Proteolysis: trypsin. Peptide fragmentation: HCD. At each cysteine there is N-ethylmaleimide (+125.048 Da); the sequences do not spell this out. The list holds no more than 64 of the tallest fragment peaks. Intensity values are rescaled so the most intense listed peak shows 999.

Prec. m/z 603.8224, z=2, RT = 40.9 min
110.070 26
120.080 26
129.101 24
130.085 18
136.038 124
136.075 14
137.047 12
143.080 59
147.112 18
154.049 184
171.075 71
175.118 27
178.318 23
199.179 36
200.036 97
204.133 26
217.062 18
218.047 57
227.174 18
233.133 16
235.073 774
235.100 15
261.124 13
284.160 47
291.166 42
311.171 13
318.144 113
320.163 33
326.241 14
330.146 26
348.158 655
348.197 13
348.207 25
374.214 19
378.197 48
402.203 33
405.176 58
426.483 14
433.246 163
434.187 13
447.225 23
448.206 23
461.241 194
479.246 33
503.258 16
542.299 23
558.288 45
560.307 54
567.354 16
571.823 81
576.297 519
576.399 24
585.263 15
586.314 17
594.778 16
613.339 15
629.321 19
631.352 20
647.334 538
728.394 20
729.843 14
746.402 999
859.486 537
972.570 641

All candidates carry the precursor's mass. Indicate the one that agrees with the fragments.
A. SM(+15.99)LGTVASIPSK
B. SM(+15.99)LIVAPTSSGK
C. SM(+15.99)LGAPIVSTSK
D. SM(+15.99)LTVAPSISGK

B, peptide SM(+15.99)LIVAPTSSGK. Ion types: b and y; matched: 7 for A, 16 for B, 7 for C and 8 for D.

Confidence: 99%
Labelled peaks:
129.101	y_1-H2O
130.085	y_1-NH3
147.112	y_1
171.075	b_2-CH4SO
199.179	int LI-CO
204.133	y_2
217.062	b_2-H2O
227.174	int LI
233.133	int M(+15.99)L-CO
235.073	b_2
261.124	int M(+15.99)L
284.160	b_3-CH4SO
291.166	y_3
320.163	a_3
326.241	int LIV
330.146	b_3-H2O
348.158	b_3
378.197	y_4
433.246	a_4
461.241	b_4
479.246	y_5
542.299	b_5-H2O
558.288	y_6-H2O
560.307	b_5
571.823	precursor-CH4SO²⁺
576.297	y_6
613.339	b_6-H2O
629.321	y_7-H2O
631.352	b_6
647.334	y_7
728.394	b_7
746.402	y_8
859.486	y_9
972.570	y_10